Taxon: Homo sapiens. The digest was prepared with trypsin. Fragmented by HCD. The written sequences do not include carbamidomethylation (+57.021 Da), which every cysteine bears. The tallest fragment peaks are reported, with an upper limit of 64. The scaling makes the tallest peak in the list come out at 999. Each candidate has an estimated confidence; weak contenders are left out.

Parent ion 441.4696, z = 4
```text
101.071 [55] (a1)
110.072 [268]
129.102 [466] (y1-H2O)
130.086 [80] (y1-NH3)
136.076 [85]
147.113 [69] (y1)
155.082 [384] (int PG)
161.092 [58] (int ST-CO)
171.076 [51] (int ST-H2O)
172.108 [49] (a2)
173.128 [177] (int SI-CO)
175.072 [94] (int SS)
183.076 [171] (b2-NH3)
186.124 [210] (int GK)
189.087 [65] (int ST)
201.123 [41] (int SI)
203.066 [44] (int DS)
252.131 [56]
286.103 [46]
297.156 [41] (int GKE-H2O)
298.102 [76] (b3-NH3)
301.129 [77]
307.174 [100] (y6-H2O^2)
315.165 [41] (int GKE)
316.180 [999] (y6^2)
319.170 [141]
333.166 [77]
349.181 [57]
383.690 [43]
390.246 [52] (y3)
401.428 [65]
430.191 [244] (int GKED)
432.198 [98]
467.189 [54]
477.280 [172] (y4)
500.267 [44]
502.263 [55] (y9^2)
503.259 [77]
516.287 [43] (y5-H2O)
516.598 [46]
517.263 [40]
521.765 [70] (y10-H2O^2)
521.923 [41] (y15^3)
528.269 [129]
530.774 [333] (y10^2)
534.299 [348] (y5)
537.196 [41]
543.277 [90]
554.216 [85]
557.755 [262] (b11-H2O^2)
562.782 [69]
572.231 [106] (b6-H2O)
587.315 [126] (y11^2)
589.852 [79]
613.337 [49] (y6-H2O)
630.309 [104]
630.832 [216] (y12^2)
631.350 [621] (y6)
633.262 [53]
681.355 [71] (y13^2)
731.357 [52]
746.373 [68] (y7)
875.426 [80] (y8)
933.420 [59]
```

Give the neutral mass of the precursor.
The neutral mass is 1761.849 Da, from (m/z − 1.00728) × 4.

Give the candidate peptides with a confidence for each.
QADSTSIGKEDPGSSRK
Confidence: near certain, 99%

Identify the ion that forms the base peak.
mz=316.180; ion=y6^2; description=the last 6 residues (PGSSRK), charge 2+